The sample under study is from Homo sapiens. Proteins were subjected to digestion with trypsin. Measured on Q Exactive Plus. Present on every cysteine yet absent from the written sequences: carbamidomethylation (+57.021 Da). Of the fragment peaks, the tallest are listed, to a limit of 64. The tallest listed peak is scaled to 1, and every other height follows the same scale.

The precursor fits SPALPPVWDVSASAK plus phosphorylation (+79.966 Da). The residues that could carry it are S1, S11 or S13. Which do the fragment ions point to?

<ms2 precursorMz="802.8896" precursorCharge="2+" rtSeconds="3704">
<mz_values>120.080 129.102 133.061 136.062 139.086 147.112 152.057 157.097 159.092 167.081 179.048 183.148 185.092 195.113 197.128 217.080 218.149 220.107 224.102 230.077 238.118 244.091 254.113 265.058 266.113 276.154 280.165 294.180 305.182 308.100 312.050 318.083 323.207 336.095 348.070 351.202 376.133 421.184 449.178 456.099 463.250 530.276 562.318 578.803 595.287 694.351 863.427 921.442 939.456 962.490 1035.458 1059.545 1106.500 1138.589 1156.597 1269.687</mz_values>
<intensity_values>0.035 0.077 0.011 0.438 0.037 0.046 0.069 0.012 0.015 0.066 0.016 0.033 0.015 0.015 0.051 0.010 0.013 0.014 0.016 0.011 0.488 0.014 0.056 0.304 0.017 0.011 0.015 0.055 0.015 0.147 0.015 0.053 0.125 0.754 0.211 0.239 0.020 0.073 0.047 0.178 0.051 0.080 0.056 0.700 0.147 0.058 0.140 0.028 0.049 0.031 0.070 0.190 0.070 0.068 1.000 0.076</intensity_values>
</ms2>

On the basis of b3 at 336.095, y11(2+) at 578.803 and y11 at 1156.597, the site that fits is S1, not S11. A fit to b3 at 336.095, y11(2+) at 578.803 and y11 at 1156.597 is obtained with S1 and not with S13. S1 is the site: S[+79.9663]PALPPVWDVSASAK.

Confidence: 99%
Fragment ions:
| m/z | ion |
|---|---|
| 1156.60 | y11 |
| 336.10 | b3 |
| 578.80 | y11(2+) |
| 238.12 | b3-98 |
| 265.06 | b2 |
| 351.20 | b4-98 |
| 1059.55 | y10 |
| 308.10 | a3 |
| 595.29 | int PPVWD |
| 863.43 | y8 |
| 530.28 | y10(2+) |
| 129.10 | y1-18 |
| 1269.69 | y12 |
| 421.18 | a4 |
| 1138.59 | y11-18 |
| 167.08 | b2-98 |
| 694.35 | int PPVWDV |
| 562.32 | y6 |
| 294.18 | int PPV |
| 318.08 | b3-18 |
| 463.25 | y5 |
| 197.13 | int PV |
| 449.18 | b4 |
| 147.11 | y1 |
| 962.49 | y9 |
| 195.11 | int PP |
| 305.18 | y3 |
| 159.09 | imm(W) |
| 218.15 | y2 |